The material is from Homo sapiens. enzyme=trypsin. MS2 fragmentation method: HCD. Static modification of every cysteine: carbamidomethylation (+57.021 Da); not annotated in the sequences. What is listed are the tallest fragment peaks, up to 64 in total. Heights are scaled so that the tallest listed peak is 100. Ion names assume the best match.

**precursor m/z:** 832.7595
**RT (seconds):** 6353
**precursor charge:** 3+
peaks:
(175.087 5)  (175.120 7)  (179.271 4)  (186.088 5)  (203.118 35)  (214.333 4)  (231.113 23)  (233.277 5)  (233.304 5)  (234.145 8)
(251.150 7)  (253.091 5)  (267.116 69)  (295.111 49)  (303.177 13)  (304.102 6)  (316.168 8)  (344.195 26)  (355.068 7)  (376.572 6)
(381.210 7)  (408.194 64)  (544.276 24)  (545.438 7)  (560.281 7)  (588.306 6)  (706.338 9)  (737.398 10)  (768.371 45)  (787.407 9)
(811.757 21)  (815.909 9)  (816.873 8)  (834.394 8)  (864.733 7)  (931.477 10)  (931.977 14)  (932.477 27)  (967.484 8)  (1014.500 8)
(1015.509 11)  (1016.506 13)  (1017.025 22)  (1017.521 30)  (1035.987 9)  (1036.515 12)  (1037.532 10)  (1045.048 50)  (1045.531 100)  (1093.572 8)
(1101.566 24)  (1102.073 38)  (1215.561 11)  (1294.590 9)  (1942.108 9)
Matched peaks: a2 (267.116); b3 (408.194); y18²⁺ (1045.048); b2 (295.111); y19²⁺ M+1 (1102.073); y15²⁺ M+2 (932.477); b3-CH4SO (344.195); y19²⁺ (1101.566); y4 (544.276); b2-CH4SO (231.113); y15²⁺ M+1 (931.977); y17²⁺ (1016.506); y18-NH3²⁺ (1036.515); y8 (1015.509); y12²⁺ (737.398); y15²⁺ (931.477); y6 (787.407); y2 (234.145); y3 (381.210)
Peptide call: M(+15.99)FIGGLSWDTTKKDLKDYFSK
ID confidence: 0.90
Alternatives: nothing close
Modifications: oxidation on M1
Error: +6.4 ppm
Cleavages seen: 10 of 20
Organism: Homo sapiens
Neutral mass: 2495.257 Da